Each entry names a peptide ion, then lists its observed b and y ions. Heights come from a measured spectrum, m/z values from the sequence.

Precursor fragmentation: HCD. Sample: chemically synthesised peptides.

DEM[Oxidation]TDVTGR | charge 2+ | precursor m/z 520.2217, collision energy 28
  648.331/999 y6
  547.283/519 y5
  795.367/500 y7
  398.187/480 y7++
  333.188/430 y3
  245.077/370 b2
  432.257/320 y4
  392.112/280 b3
  232.140/180 y2
  608.187/80 b5
  462.708/40 y8++
  175.119/30 y1
  493.160/30 b4
  707.255/30 b6
  808.303/20 b7

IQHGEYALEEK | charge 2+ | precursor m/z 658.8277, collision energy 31
  538.256/999 y9++
  1075.505/509 y9
  938.447/490 y8
  147.113/200 y1
  276.155/190 y2
  379.209/190 b3
  799.373/160 b7
  242.150/140 b2
  912.457/130 b8
  405.198/120 y3
  1041.500/120 b9
  752.383/100 y6
  518.282/90 y4
  589.319/90 y5
  881.425/80 y7
  565.273/70 b5
  602.286/60 y10++
  728.336/60 b6
  1170.543/40 b10
  436.230/10 b4

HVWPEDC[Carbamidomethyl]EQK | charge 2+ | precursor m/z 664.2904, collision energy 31
  1091.446/999 y8
  237.135/839 b2
  905.367/779 y7
  423.214/230 b3
  564.245/160 y4
  679.272/130 y5
  1190.515/100 y9
  147.113/80 y1
  453.187/30 y7++
  808.314/30 y6
  275.171/20 y2
  649.309/20 b5
  764.336/20 b6
  1053.409/20 b8

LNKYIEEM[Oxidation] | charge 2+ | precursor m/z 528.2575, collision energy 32
  166.053/999 y1
  519.293/160 b4
  942.424/130 y7
  828.381/110 y6
  295.096/70 y2
  228.134/50 b2
  632.377/50 b5
  356.229/40 b3
  700.286/30 y5
  761.419/30 b6
  424.138/20 y3
  537.222/20 y4

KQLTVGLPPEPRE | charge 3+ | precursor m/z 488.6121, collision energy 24
  362.685/999 y6++
  740.466/340 b7
  627.310/190 y5
  724.362/190 y6
  627.382/90 b6
  314.158/30 y5++
  401.214/30 y3
  419.263/30 b8++
  148.060/20 y1
  314.195/20 b6++
  370.737/20 b7++

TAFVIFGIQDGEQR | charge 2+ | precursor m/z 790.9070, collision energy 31
  1049.501/999 y9
  320.160/839 b3
  902.433/799 y8
  1162.585/579 y10
  419.229/500 b4
  489.242/300 y4
  732.327/260 y6
  173.092/200 b2
  845.411/150 y7
  1261.654/140 y11
  532.313/130 b5
  604.269/120 y5
  303.178/100 y2
  175.119/50 y1
  525.254/40 y9++
  1408.722/40 y12
  736.403/30 b7
  581.796/20 y10++
  679.381/20 b6
  432.220/10 y3

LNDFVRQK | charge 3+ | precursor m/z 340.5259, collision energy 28
  530.341/999 y4
  677.409/929 y5
  339.208/719 y5++
  453.743/709 y7++
  431.272/669 y3
  396.722/599 y6++
  147.113/380 y1
  792.436/380 y6
  265.674/130 y4++
  228.134/60 b2
  275.171/40 y2
  343.161/40 b3
  138.089/30 y2++
  216.140/30 y3++

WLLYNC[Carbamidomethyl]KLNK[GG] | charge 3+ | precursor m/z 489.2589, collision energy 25
  583.803/999 y8++
  300.171/709 b2
  527.261/549 y7++
  890.451/430 y6
  261.156/350 y1
  640.345/310 y9++
  776.408/220 y5
  1053.515/180 y7
  375.199/170 y2
  445.729/160 y6++
  413.255/140 b3
  603.310/110 b9++
  488.283/100 y3
  616.378/100 y4
  546.289/50 b8++
  388.708/30 y5++
  690.361/30 b5
  1091.571/20 b8

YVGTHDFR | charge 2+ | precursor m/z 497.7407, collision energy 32
  732.342/999 y6
  322.187/639 y2
  366.675/270 y6++
  416.209/190 y7++
  287.640/170 y4++
  263.139/150 b2
  574.273/140 y4
  831.411/110 y7
  437.214/90 y3
  338.164/70 y5++
  675.321/70 y5
  175.119/60 y1
  320.160/40 b3
  673.294/40 b6
  421.208/10 b4

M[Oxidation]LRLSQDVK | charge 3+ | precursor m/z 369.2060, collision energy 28
  246.181/999 y2
  147.113/464 y1
  479.788/127 y8++
  361.208/98 y3
  423.246/98 y7++
  417.228/56 b3
  489.267/56 y4
  576.299/56 y5
  617.344/42 b5
  530.312/28 b4
  689.383/14 y6
  860.429/14 b7

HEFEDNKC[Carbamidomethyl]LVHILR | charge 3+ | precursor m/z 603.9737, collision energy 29
  267.109/999 b2
  538.346/999 y4
  772.406/908 y12++
  750.498/726 y6
  910.529/726 y7
  637.414/636 y5
  836.927/636 y13++
  175.119/545 y1
  576.837/363 y9++
  658.247/363 b5
  401.287/272 y3
  455.768/272 y7++
  587.253/272 b9++
  698.872/272 y11++
  288.203/182 y2
  530.711/182 b8++
  900.385/182 b7
  543.220/91 b4
  634.351/91 y10++
  705.317/91 b11++
  818.401/91 b13++